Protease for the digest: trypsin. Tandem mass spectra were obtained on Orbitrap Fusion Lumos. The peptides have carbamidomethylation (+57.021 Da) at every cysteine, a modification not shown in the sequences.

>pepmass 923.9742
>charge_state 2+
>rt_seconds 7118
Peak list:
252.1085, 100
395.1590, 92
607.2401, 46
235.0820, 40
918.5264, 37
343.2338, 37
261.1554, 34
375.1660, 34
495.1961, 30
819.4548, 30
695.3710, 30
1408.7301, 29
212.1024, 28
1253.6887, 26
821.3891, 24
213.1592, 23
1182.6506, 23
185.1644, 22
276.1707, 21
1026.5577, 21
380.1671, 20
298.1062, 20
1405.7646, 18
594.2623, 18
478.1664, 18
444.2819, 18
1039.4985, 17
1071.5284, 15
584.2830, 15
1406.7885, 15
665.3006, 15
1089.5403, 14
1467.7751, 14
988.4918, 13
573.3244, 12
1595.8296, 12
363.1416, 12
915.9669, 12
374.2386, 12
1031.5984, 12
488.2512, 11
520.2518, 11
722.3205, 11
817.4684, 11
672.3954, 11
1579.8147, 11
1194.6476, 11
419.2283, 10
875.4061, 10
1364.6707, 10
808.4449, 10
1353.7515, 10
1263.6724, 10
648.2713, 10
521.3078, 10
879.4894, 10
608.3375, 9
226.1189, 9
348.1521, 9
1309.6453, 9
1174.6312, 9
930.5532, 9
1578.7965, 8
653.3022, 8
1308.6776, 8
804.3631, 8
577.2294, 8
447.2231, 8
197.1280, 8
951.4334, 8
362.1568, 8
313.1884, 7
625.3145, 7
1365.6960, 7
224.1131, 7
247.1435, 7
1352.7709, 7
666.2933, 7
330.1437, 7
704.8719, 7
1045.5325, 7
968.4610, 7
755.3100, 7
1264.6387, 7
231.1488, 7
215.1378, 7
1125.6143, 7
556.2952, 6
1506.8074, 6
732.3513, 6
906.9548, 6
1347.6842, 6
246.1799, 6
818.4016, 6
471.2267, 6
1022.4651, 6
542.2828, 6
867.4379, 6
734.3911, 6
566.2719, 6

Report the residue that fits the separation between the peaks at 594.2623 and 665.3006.
They sit 71.0383 apart, and that matches alanine (A) (residue mass 71.0371).

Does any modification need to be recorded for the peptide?
None.

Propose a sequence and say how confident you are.
NHQDVAGVFALSSFLNK, probability 0.99

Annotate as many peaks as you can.
| m/z | ion |
|---|---|
| 224.1131 | a_2+ |
| 235.0820 | b_2-NH3+ |
| 247.1435 | int. VF |
| 252.1085 | b_2+ |
| 261.1554 | y_2+ |
| 362.1568 | b_3-H2O+ |
| 363.1416 | b_3-NH3+ |
| 374.2386 | y_3+ |
| 380.1671 | b_3+ |
| 419.2283 | int. FALS |
| 478.1664 | b_4-NH3+ |
| 495.1961 | b_4+ |
| 520.2518 | b_10++ |
| 521.3078 | y_4+ |
| 577.2294 | b_5-NH3+ |
| 594.2623 | b_5+ |
| 608.3375 | y_5+ |
| 648.2713 | b_6-NH3+ |
| 665.3006 | b_6+ |
| 695.3710 | y_6+ |
| 722.3205 | b_7+ |
| 734.3911 | y_14++ |
| 804.3631 | b_8-NH3+ |
| 808.4449 | y_7+ |
| 821.3891 | b_8+ |
| 879.4894 | y_8+ |
| 951.4334 | b_9-NH3+ |
| 968.4610 | b_9+ |
| 1022.4651 | b_10-NH3+ |
| 1026.5577 | y_9+ |
| 1039.4985 | b_10+ |
| 1125.6143 | y_10+ |
| 1182.6506 | y_11+ |
| 1253.6887 | y_12+ |
| 1352.7709 | y_13+ |
| 1467.7751 | y_14+ |
| 1578.7965 | y_15-NH3+ |
| 1595.8296 | y_15+ |
Probably co-isolated: FKPSYVHSFGLTPNYIVFVETPVK (3+), giving y_2+ 246.1799, b_2+ 276.1707, y_3+ 343.2338, y_4+ 444.2819, y_5+ 573.3244, y_6+ 672.3954, y_7+ 819.4548, y_8+ 918.5264, y_12+ 1405.7646